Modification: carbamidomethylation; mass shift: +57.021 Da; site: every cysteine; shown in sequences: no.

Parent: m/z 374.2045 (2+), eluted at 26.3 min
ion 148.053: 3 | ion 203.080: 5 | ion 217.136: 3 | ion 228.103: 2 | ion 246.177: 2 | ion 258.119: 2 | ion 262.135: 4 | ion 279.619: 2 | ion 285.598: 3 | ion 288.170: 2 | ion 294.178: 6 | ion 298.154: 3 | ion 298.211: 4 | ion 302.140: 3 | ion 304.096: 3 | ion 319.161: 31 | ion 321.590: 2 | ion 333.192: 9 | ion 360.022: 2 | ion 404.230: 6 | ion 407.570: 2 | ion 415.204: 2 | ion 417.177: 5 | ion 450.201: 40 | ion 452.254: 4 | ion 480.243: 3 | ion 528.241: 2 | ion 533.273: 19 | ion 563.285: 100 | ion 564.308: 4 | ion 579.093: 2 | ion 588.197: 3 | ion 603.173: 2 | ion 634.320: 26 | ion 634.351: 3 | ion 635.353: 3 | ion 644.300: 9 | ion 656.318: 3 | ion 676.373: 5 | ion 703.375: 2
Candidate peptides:
1) AILMGDK (almost certain)
Mods: none | Chemical formula: C32H58N8O10S | Mass error: -7.0 ppm | Share of listed intensity explained: 57% | Bond coverage: 5 of 6 | Precursor neutral mass: 746.394 Da | Order taken from the database: D6-K7
Interpreted peaks:
ion 148.053: 3 unknown | ion 203.080: 5 unknown | ion 217.136: 3 unknown | ion 228.103: 2 unknown | ion 246.177: 2 unknown | ion 258.119: 2 unknown | ion 262.135: 4 y2 | ion 279.619: 2 unknown | ion 285.598: 3 unknown | ion 288.170: 2 unknown | ion 294.178: 6 unknown | ion 298.154: 3 unknown | ion 298.211: 4 b3 | ion 302.140: 3 unknown | ion 304.096: 3 int MGD | ion 319.161: 31 y3 | ion 321.590: 2 unknown | ion 333.192: 9 unknown | ion 360.022: 2 unknown | ion 404.230: 6 unknown | ion 407.570: 2 unknown | ion 415.204: 2 unknown | ion 417.177: 5 int LMGD | ion 450.201: 40 y4 | ion 452.254: 4 unknown | ion 480.243: 3 unknown | ion 528.241: 2 unknown | ion 533.273: 19 unknown | ion 563.285: 100 y5 | ion 564.308: 4 unknown | ion 579.093: 2 unknown | ion 588.197: 3 unknown | ion 603.173: 2 unknown | ion 634.320: 26 unknown | ion 634.351: 3 unknown | ion 635.353: 3 unknown | ion 644.300: 9 unknown | ion 656.318: 3 unknown | ion 676.373: 5 y6 | ion 703.375: 2 unknown

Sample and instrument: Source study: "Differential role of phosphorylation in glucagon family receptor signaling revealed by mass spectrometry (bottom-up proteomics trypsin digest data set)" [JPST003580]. The sample comes from Homo sapiens. Sample conditions: strain: FreeStyle 293-F; material: cells; treatment: GIP (1-42); dose: 1 µM; time: 10 min. enzyme=trypsin.